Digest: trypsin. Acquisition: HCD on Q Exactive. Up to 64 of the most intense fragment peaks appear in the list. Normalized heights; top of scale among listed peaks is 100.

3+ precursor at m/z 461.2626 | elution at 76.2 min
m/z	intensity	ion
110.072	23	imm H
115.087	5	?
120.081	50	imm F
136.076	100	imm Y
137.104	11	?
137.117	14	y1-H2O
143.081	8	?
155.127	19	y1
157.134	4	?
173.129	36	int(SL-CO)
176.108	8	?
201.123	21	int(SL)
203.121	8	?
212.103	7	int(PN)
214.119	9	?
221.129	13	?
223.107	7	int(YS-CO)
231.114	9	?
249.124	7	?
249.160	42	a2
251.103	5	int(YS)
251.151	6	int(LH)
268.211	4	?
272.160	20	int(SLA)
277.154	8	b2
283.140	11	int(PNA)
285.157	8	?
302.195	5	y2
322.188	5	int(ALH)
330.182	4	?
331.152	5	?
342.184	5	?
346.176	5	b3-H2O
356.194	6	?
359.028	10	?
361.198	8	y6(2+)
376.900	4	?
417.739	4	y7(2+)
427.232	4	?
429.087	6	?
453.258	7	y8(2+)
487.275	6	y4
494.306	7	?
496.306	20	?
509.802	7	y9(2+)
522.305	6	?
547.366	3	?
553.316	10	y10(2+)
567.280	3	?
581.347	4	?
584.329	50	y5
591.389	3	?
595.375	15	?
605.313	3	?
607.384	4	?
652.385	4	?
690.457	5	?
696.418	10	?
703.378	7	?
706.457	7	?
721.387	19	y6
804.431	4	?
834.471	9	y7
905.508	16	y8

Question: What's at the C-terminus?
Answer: Lysine, i.e. K.

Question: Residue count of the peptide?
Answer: Its length is 12 residues.

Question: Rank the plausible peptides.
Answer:
- LYSLALHPNAFK(+8): firm

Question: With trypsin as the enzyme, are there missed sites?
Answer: No missed sites.